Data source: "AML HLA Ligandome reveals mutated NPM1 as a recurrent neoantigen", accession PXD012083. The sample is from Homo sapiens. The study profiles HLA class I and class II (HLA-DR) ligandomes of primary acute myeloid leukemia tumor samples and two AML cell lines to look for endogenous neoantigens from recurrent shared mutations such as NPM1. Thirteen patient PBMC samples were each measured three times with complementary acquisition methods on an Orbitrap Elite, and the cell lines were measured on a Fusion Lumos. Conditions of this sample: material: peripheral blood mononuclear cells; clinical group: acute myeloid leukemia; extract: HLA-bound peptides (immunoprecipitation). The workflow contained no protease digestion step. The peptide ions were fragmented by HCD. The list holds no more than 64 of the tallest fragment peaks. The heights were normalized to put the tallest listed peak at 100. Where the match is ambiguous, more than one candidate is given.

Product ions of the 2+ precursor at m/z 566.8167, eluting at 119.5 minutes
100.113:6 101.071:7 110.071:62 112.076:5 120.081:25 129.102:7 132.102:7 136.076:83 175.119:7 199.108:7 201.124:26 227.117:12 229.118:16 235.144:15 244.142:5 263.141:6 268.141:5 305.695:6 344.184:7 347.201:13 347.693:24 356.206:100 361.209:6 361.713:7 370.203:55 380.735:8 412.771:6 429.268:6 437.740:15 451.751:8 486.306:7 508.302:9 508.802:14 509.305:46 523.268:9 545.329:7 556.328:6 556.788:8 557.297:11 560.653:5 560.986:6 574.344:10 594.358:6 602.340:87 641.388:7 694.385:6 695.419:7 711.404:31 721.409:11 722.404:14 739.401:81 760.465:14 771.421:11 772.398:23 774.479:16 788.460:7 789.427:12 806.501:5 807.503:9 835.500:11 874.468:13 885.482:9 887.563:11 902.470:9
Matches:
1. QRIFGHYVL, 95%
Species: Homo sapiens | Precursor neutral mass: 1131.619 Da | Order not fixed by the main ion series: Q1-F4
Matched peaks: 132.102 is y1, 545.329 is b4, 602.340 is b5, 739.401 is b6, 370.203 is b6^2, 902.470 is b7, 268.141 is b2-NH3, 101.071 is a1, 574.344 is a5, 711.404 is a6, 874.468 is a7, 110.071 is H immonium, 120.081 is F immonium, 136.076 is Y immonium